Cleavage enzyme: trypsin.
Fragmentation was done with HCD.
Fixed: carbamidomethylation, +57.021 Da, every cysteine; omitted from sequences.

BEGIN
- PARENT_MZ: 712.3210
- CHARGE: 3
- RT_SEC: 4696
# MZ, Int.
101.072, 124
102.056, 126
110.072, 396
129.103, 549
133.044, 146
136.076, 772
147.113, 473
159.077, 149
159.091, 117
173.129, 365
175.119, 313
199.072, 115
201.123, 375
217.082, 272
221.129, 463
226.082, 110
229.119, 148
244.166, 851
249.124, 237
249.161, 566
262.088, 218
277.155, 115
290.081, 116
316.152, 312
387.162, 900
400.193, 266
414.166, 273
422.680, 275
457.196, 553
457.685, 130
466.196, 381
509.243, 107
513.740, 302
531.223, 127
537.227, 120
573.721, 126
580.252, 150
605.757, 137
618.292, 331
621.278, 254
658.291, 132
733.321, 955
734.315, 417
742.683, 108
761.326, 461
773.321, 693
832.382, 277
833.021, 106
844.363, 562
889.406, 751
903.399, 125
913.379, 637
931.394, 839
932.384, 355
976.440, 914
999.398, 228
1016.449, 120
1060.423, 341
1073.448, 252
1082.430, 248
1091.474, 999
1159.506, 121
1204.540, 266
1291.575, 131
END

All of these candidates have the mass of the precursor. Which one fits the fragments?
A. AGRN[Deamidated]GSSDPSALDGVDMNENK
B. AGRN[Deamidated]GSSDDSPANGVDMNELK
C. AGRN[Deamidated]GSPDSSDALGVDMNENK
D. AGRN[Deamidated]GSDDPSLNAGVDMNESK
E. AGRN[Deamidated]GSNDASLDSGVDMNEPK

Answer: E

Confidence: fairly high, 95%
Assignments: y1 (147.113), y2 (244.166), y5 (618.292), y6 (733.321), y7 (832.382), y8 (889.406), y9 (976.440), y10 (1091.474), y11 (1204.540), y12 (1291.575), b4 (400.193), b7 (658.291), b8 (773.321), b8(2+) (387.162), b9 (844.363), b9(2+) (422.680), b10 (931.394), b10(2+) (466.196), b12 (1159.506), b12(2+) (580.252), y1-18 (129.103), y10-18 (1073.448), y10-18(2+) (537.227), b9-17(2+) (414.166), b10-18 (913.379), b10-18(2+) (457.196), b10-17(2+) (457.685), b11-18(2+) (513.740), a2 (101.072), AS internal (159.077), SL-28 internal (173.129), SL internal (201.123), LD internal (229.119), SLD internal (316.152), E immonium (102.056)